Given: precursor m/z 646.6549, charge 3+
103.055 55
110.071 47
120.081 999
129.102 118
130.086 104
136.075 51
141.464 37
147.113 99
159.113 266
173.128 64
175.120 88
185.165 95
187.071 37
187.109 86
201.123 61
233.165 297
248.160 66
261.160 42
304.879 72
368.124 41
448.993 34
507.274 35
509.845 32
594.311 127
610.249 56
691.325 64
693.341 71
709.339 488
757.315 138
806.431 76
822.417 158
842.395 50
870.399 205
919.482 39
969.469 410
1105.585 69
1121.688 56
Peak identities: 147.113 -> y1, 248.160 -> y2, 507.274 -> y5, 594.311 -> y6, 709.339 -> y7, 822.417 -> y8, 261.160 -> b2, 757.315 -> b6, 870.399 -> b7, 969.469 -> b8, 129.102 -> y1-H2O, 130.086 -> y1-NH3, 691.325 -> y7-H2O, 233.165 -> a2, 110.071 -> imm(H), 120.081 -> imm(F)
Candidate: FIEDHDLVFIDSGTTTK
ID confidence: confident, 99%
Modifications: none | Monoisotopic mass: 1936.9418 Da | Precursor mass error: +0.5 ppm | Bond coverage: 10 of 16 | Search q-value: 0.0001 | Taxon: Bacillus subtilis | Observed mass: 1936.943 Da | Order not shown by the fragments: F1-I2, E3-D6, G13-T15

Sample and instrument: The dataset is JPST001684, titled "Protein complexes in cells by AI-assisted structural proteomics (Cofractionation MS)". Taxon: Bacillus subtilis subsp. subtilis str. 168. Sample conditions: strain: 168. Protease: trypsin. Acquired on Q Exactive.